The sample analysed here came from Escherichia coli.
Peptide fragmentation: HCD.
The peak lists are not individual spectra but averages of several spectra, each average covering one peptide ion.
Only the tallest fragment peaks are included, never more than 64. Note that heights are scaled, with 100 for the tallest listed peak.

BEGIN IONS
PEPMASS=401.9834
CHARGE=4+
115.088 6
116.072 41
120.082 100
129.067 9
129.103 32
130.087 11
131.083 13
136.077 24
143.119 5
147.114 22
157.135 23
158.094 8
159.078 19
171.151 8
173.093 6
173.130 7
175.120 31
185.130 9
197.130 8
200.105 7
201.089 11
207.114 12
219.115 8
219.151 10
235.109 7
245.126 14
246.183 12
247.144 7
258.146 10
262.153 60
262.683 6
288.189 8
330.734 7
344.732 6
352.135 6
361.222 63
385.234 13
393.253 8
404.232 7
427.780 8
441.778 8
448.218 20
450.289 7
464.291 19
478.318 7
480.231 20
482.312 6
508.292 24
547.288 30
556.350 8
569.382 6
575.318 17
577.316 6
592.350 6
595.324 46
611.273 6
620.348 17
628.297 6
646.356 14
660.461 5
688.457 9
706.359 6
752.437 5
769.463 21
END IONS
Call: KKAQIAELQSFVSR (99%)
Molecular formula: C71H121N21O21
Theoretical neutral mass: 1603.9046 Da
Matched intensity: 56%
Peak identities:
175.120	y1
262.153	y2
361.222	y3
508.292	y4
595.324	y5
575.318	y10(2+)
129.103	b2(2+)
569.382	b5
769.463	b7
385.234	b7(2+)
441.778	b8(2+)
158.094	y1-NH3
245.126	y2-NH3
577.316	y5-H2O
706.359	y6-NH3
752.437	b7-NH3
157.135	IA-CO internal
173.093	AE-CO internal
185.130	IA internal
200.105	AQ internal
201.089	AE internal
207.114	SF-CO internal
219.151	FV-CO internal
235.109	SF internal
247.144	FV internal
120.082	Imm-F